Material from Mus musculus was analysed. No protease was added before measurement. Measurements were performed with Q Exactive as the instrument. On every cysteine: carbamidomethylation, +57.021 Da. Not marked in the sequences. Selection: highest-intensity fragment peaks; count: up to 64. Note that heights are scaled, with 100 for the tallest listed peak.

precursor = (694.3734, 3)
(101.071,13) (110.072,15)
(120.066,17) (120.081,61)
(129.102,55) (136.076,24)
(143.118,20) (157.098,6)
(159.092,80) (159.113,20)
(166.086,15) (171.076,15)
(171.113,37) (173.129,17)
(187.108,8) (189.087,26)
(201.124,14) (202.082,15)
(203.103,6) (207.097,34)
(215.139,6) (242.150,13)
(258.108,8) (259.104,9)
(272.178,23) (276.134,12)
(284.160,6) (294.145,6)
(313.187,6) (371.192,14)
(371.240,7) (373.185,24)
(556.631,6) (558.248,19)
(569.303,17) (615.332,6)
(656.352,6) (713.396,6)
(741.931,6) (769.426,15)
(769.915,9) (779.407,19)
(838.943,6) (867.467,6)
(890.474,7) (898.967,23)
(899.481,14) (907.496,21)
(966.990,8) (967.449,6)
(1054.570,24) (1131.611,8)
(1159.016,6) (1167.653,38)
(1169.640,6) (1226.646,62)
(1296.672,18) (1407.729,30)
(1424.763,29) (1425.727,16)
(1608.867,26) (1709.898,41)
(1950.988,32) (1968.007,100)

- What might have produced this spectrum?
  IGNSTAIQELFKRISEQF
How sure: 0.99

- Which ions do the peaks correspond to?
  101.071: immonium Q, 120.081: immonium F, 143.118: a2, 166.086: y1, 171.076: internal ST-H2O, 171.113: b2, 173.129: internal IS-CO, 189.087: internal ST, 201.124: internal IS, 202.082: internal NS, 242.150: internal IQ, 258.108: internal QE, 259.104: internal GNS, 276.134: y2-H2O, 294.145: y2, 313.187: internal AIQ, 371.192: internal IQE, 769.426: y12++, 779.407: y6, 890.474: y7-NH3, 898.967: y15++, 907.496: y7, 1054.570: y8, 1167.653: y9, 1296.672: y10, 1407.729: y11-NH3, 1424.763: y11, 1608.867: y13, 1709.898: y14, 1950.988: y17-NH3, 1968.007: y17

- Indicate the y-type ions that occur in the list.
  y1, y2, y6, y7, y8, y9, y10, y11, y12, y13, y14, y15 and y17.

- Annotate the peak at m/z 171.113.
  It is b2 at m/z 171.113: the first 2 residues (IG), charge 1+.